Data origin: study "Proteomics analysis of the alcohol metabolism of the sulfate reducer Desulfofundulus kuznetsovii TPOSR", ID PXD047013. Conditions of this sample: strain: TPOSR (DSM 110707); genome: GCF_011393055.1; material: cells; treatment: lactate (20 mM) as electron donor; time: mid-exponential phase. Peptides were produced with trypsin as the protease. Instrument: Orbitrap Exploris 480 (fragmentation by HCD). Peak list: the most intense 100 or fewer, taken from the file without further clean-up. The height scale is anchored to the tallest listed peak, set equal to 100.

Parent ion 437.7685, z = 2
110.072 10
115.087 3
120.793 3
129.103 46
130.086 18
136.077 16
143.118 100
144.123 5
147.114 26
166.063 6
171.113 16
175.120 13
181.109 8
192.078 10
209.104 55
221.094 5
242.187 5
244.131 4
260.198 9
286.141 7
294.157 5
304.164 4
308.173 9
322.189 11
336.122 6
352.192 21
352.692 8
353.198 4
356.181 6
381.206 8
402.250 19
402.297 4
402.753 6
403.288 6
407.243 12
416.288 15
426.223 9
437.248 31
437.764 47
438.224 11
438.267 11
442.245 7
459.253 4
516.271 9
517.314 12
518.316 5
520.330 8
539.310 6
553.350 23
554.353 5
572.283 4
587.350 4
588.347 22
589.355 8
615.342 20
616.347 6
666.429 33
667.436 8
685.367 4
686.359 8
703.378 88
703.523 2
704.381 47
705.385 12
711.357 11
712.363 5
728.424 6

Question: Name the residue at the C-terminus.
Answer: Lysine [K].

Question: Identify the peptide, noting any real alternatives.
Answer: AHIHGVLK
Posterior probability: 99%

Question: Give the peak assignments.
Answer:
  209.10 b2
  129.10 y1-H2O
  666.43 y6
  147.11 y1
  553.35 y5
  615.34 b6
  402.25 y7²⁺
  130.09 y1-NH3
  416.29 y4
  407.24 internal-IHGV
  322.19 b3
  110.07 immonium H
  260.20 y2
  516.27 b5
  308.17 b6²⁺
  667.44 y6 iso1
  181.11 a2
  402.75 y7²⁺ iso1
  728.42 b7
  616.35 b6 iso1
  294.16 internal-HGV
  554.35 y5 iso1
  242.19 y2-H2O
  459.25 b4

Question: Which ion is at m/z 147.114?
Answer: The ion observed at m/z 147.114 is y1. It represents the last residue (K), charge 1+.

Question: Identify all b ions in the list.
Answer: b2, b3, b4, b5, b6 and b7.